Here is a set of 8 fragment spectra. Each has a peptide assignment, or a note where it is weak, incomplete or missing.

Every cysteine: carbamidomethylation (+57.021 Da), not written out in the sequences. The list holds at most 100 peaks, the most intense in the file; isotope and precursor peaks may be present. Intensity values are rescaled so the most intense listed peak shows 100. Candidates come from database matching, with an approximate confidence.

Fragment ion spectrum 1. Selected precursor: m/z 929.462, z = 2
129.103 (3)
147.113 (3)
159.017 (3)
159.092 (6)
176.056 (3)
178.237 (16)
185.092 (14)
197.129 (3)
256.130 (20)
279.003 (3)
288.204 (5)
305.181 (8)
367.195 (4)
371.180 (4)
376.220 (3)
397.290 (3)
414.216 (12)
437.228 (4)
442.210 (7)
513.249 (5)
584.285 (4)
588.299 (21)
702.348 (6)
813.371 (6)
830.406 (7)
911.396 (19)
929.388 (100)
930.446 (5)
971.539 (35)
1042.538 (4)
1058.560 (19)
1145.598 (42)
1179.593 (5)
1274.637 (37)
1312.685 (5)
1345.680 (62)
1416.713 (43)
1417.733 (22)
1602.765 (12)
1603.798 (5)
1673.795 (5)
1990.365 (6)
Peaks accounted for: 288.204 is y2 | 971.539 is y8 | 1058.560 is y9 | 1145.598 is y10 | 1274.637 is y11 | 1345.680 is y12 | 1416.713 is y13 | 185.092 is b2 | 256.130 is b3 | 442.210 is b4 | 513.249 is b5 | 584.285 is b6 | 414.216 is a4 | 159.092 is W immonium
Proposed sequence: SPAWAAESSPLCALELR
Assignment confidence: 99%
Backbone bonds with an ion: 9 of 16
Organism: Trichoplusia ni

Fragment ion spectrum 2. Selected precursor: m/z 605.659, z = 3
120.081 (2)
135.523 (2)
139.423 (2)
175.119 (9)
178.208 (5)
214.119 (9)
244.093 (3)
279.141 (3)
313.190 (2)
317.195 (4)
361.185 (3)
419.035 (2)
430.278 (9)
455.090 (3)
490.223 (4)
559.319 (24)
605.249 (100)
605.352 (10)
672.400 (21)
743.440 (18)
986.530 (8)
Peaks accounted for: 175.119 is y1 | 317.195 is y3 | 430.278 is y4 | 559.319 is y5 | 672.400 is y6 | 743.440 is y7 | 986.530 is y9 | 214.119 is b2 | 313.190 is b3 | 244.093 is internal DQ
Proposed sequence: VNVTQSTVDQAIELAAR
Assignment confidence: 99%
Backbone bonds with an ion: 9 of 16

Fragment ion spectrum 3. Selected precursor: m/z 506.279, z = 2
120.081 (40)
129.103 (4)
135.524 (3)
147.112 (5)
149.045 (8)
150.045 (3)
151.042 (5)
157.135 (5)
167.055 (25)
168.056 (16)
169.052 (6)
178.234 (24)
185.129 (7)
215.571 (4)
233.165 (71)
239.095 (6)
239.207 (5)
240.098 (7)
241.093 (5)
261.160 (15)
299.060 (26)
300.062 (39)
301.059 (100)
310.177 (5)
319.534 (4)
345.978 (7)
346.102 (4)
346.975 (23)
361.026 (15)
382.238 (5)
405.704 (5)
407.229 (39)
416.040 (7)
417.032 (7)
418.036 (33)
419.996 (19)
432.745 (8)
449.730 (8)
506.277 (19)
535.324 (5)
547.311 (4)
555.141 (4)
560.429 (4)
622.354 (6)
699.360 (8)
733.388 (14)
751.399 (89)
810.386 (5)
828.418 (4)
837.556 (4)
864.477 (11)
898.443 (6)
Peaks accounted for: 147.112 is y1 | 310.177 is y2 | 407.229 is y3 | 535.324 is y4 | 622.354 is y5 | 751.399 is y6 | 864.477 is y7 | 432.745 is y7++ | 261.160 is b2 | 129.103 is y1-H2O | 733.388 is y6-H2O | 233.165 is a2 | 506.277 is precursor++ | 120.081 is F immonium
Proposed sequence: FIESKPYK
Assignment confidence: 99%
Backbone bonds with an ion: 7 of 7
Organism: Trichoplusia ni

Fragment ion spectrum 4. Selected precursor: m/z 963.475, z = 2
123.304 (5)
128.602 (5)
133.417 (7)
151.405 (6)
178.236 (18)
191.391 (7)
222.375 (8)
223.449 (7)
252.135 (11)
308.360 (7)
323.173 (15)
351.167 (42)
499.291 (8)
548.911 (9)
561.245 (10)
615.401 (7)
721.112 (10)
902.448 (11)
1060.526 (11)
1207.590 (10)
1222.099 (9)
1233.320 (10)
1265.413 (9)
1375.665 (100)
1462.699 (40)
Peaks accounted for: 561.245 is y4 | 902.448 is y7 | 1060.526 is y9 | 1207.590 is y10 | 1375.665 is y12 | 1462.699 is y13 | 351.167 is b4 | 252.135 is a3 | 323.173 is a4
Proposed sequence: (pyro)-QPAALSPAFSALLDECPR
Assignment confidence: 90%
Backbone bonds with an ion: 7 of 17

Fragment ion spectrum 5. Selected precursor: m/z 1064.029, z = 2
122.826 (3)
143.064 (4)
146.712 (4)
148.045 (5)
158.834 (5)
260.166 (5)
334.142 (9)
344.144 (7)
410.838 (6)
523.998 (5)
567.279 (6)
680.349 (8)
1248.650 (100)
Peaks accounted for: 567.279 is y4 | 680.349 is y5 | 1248.650 is y11 | 334.142 is b3-H2O | 344.144 is internal DEV
Proposed sequence: YSTAIDEVPGTAELLQYEK
Assignment confidence: 60%
Other contenders: another sequence or form (40%)

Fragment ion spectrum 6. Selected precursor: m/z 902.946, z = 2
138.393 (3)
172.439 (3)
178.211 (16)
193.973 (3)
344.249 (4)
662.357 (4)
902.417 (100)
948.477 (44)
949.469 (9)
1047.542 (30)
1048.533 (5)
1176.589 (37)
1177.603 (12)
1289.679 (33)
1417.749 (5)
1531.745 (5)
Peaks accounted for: 662.357 is y6 | 948.477 is y9 | 1047.542 is y10 | 1176.589 is y11 | 1289.679 is y12 | 1417.749 is y13 | 1531.745 is y14
Proposed sequence: AAMNQLEVSAQEASSLR
Assignment confidence: 90%
Backbone bonds with an ion: 7 of 16

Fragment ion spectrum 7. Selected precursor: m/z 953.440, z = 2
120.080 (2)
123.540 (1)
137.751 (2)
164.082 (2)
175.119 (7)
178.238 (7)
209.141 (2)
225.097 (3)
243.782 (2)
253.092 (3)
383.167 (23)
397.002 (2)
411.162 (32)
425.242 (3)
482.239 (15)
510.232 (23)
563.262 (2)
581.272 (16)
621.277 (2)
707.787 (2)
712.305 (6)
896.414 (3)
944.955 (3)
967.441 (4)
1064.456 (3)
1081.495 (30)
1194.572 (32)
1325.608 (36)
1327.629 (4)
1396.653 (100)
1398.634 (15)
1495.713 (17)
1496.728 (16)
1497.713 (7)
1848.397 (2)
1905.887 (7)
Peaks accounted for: 175.119 is y1 | 621.277 is y4 | 896.414 is y6 | 967.441 is y7 | 1081.495 is y8 | 1194.572 is y9 | 1325.608 is y10 | 1396.653 is y11 | 1495.713 is y12 | 411.162 is b4 | 510.232 is b5 | 581.272 is b6 | 712.305 is b7 | 1064.456 is y8-NH3 | 563.262 is b6-H2O | 1398.634 is b13-H2O | 383.167 is a4 | 482.239 is a5 | 225.097 is internal DH-CO | 253.092 is internal DH | 120.080 is F immonium | 1496.728 is y12 13C
Proposed sequence: ASDHVAMLNAFQMWER
Assignment confidence: 99%
Backbone bonds with an ion: 9 of 15

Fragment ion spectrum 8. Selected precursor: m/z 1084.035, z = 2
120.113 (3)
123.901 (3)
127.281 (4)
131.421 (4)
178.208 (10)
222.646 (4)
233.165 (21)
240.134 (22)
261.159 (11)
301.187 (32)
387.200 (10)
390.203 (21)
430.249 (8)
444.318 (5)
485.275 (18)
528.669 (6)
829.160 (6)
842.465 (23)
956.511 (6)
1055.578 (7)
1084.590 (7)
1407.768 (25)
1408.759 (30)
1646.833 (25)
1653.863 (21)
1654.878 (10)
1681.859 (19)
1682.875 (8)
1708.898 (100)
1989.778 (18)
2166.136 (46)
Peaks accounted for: 444.318 is y4 | 842.465 is y8 | 956.511 is y9 | 1055.578 is y10 | 1646.833 is y15 | 261.159 is b2 | 390.203 is b3 | 233.165 is a2
Proposed sequence: FIEMPTYTEVNPGEDALLK
Assignment confidence: 90%
Backbone bonds with an ion: 7 of 18

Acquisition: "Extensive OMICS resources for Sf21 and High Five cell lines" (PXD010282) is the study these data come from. Organisms in this study: Spodoptera frugiperda and Trichoplusia ni. Protease for the digest: trypsin. The peak lists were processed by MaxQuant, which moves fragments of known charge to their 1+ m/z.